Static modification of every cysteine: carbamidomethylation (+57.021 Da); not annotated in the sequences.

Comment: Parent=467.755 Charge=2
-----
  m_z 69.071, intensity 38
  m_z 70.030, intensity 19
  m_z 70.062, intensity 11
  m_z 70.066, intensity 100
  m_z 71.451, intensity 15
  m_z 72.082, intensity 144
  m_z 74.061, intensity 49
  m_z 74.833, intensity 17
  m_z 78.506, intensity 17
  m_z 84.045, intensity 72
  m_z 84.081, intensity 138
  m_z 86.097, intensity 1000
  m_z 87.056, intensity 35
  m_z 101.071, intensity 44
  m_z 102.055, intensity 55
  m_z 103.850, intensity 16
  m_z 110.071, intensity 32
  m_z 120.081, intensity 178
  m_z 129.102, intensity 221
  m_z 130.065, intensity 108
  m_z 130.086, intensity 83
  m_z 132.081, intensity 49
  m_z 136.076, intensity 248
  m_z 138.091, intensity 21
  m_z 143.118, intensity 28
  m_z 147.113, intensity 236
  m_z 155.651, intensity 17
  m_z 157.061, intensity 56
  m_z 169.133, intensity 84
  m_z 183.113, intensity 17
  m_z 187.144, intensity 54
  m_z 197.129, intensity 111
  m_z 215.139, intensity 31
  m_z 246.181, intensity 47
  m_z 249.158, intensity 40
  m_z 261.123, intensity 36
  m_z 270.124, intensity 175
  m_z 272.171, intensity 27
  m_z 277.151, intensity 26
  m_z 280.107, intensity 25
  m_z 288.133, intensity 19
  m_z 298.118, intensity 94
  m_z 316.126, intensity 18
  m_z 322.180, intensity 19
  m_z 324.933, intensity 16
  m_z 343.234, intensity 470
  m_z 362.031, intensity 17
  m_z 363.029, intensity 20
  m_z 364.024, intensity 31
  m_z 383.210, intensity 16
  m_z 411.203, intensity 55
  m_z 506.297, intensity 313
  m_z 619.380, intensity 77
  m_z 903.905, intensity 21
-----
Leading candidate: EWIYPVK (0.99)
Modified residues: none
Theoretical neutral mass: 933.4960 Da
Taxon: Flavobacterium johnsoniae
Residues whose order the peaks leave open: E1-W2
Peak annotations: 70.066 imm P; 72.082 imm V; 84.045 imm E-H2O; 84.081 imm K-NH3; 86.097 imm L/I; 102.055 a_1; 129.102 y_1-H2O; 130.086 y_1-NH3; 136.076 imm Y; 147.113 y_1; 169.133 internal PV-CO; 197.129 internal PV; 246.181 y_2; 261.123 internal YP; 288.133 a_2; 298.118 b_2-H2O; 316.126 b_2; 343.234 y_3; 411.203 b_3-H2O; 506.297 y_4; 619.380 y_5

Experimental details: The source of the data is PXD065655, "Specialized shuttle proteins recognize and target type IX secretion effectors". The origin of the sample is Flavobacterium johnsoniae. Recorded for this sample: strain: CJ1827 (streptomycin-resistant derivative of ATCC 17061); material: cell lysate; medium: Casitone Yeast Extract (CYE); extract: anti-GFP co-immunoprecipitation after DSSO cross-linking. Protease used: trypsin. The peptides were measured on Q Exactive Plus. The software merged each recognised isotope cluster into one peak at charge 1.